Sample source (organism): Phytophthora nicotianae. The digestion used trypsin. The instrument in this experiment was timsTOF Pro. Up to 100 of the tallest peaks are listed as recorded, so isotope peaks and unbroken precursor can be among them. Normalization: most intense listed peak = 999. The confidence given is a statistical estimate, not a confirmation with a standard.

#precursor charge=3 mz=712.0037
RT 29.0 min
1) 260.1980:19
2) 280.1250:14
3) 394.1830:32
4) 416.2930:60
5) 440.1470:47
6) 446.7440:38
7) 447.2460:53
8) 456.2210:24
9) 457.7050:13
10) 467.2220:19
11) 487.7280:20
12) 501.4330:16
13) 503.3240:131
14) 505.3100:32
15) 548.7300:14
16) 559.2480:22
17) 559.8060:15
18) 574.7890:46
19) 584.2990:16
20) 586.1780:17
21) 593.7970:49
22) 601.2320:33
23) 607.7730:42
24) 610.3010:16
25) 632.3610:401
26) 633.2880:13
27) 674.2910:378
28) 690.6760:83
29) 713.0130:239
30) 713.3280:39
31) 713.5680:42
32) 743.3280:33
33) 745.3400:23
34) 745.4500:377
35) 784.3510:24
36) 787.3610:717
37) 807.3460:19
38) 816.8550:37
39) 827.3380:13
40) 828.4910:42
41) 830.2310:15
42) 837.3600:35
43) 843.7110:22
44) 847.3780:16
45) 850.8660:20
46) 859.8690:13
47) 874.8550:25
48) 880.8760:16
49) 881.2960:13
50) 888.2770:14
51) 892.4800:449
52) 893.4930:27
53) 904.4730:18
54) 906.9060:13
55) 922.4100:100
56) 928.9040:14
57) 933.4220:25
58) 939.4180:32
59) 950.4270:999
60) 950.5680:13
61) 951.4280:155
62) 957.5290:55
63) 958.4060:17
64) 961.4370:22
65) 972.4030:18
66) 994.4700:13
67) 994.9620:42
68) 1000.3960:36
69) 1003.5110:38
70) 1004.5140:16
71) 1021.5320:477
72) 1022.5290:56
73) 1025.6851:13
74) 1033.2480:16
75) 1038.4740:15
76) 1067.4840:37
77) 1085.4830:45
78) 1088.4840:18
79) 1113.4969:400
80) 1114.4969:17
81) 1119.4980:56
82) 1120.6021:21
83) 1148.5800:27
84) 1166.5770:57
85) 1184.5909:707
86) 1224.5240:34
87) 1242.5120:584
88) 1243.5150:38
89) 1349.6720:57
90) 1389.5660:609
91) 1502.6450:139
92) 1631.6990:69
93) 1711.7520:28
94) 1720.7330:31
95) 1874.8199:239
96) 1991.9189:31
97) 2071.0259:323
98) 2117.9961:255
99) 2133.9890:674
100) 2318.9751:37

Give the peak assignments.
y2 +IK (260.1980), y4 +GV (416.2930), y5 +S (503.3240), y6 +E (632.3610), y7 +I (745.4500), y8 +M(+15.99) (892.4800), y8++ (446.7440), y9 +E (1021.5320), y10 +Y (1184.5909), b5 (559.2480), b5++ (280.1250), b7 +DL (787.3610), b7++ (394.1830), b8 +Y (950.4270), b9 +Y (1113.4969), b10 +E (1242.5120), b11 +M(+15.99) (1389.5660), b12 +I (1502.6450), b13 +E (1631.6990), b14++ +S (859.8690), b16 +GV (1874.8199), b17++ +I (994.4700), y8-CH4SO (828.4910), y9-CH4SO (957.5290), y9-H2O (1003.5110), y10-H2O (1166.5770), b9-NH3++ (548.7300), b10-H2O (1224.5240), b12-NH3++ (743.3280), b13-H2O++ (807.3460), b14-H2O++ (850.8660), b15-CH4SO (1711.7520), b16-H2O++ (928.9040), p-CH4SO+++ (690.6760), YEM(+15.99) internal (440.1470), b8 iso1 (951.4280), y9-H2O iso1 (1004.5140), y9 iso1 (1022.5290), b9 iso1 (1114.4969), b10 iso1 (1243.5150)

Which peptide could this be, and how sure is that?
1. TREGN(+0.98)DLYYEM(+15.99)IESGVIK	very likely, 95%

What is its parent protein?
ATP synthase subunit beta (AM587_10013144, W2GK80), residues 208 to 225.

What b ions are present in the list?
b5, b7, b8, b9, b10, b11, b12, b13, b14, b16 and b17.

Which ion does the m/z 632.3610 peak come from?
Identity of m/z 632.3610: y6 - the last 6 residues (ESGVIK), charge 1+.